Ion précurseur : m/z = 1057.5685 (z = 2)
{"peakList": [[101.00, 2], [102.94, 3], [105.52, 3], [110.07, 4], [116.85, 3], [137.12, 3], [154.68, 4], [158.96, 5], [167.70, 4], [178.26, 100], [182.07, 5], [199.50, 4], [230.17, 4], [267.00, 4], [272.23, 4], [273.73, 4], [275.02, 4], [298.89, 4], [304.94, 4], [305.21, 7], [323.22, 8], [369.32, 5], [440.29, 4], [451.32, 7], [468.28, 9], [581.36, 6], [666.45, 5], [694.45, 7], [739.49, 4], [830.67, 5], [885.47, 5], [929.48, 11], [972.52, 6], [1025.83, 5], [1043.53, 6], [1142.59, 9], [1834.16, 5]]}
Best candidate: (+304.21)-YLLYDVNPPEGFNLR - 0.90
Modifications: a TMTpro tag on the N-terminus
Chemical formula: C93[13C]7H149N21[15N]2O27
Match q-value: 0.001
Organism: Mus musculus
Observed mass: 2113.122 Da
Assignments: y8 929.48 | b1 468.28 | y10 1142.59 | intact tag 305.21 | b3 694.45 | b2 581.36 | y9 1043.53 | a3 666.45

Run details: Material from Mus musculus was analysed. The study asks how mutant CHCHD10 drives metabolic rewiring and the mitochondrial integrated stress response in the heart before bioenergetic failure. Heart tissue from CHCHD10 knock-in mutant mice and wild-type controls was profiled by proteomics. Conditions of this sample: material: heart. Proteolytic enzyme: trypsin. Mass spectrometer Orbitrap Fusion Lumos, fragmentation HCD.